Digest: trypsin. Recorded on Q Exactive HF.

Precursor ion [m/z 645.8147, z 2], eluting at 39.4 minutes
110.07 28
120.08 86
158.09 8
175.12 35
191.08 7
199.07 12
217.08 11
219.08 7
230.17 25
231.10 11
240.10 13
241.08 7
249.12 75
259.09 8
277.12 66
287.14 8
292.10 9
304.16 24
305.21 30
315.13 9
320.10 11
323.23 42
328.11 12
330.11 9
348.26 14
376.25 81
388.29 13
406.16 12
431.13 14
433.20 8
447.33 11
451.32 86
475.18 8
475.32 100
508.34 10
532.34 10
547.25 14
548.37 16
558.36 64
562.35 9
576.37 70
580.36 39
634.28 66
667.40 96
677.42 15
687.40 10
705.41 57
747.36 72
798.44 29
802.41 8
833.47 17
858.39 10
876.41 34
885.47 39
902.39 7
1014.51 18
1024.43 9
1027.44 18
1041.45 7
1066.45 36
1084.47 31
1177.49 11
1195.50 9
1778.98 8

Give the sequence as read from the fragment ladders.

The neutral mass is 1289.615 Da for the 2+ precursor at m/z 645.8147.

y-ion series, C-terminus onward, starting at 19.018 (water plus a proton):
y1 451.32: +432.30 = K(+304.21)
y2 580.36: +129.04 = E
y3 667.40: +87.04 = S
y4 798.44: +131.04 = M
y5 885.47: +87.03 = S
y6 1014.51: +129.04 = E
Interval from the last y ion to the full peptide (MH+): 276.11 = a gap, perhaps E + F

In the b series, reading runs from the N-terminus and begins at a proton (1.007):
b2 277.12: +276.11 = a gap, perhaps E + F
b3 406.16: +129.04 = E

Putting the steps together: {276.11}ESMSEK[TMTpro]. This is not a full sequence.

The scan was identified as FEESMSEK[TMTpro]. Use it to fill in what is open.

Gap 276.11 -> FE (276.111)
Peptide mass: 1289.613 Da (calculated).

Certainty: 0.99
Marked peaks:
120.08  immonium F
249.12  a2
277.12  b2
305.21  tag ion
406.16  b3
451.32  y1
475.18  b4-H2O
562.35  y2-H2O
580.36  y2
667.40  y3
798.44  y4
885.47  y5
1014.51  y6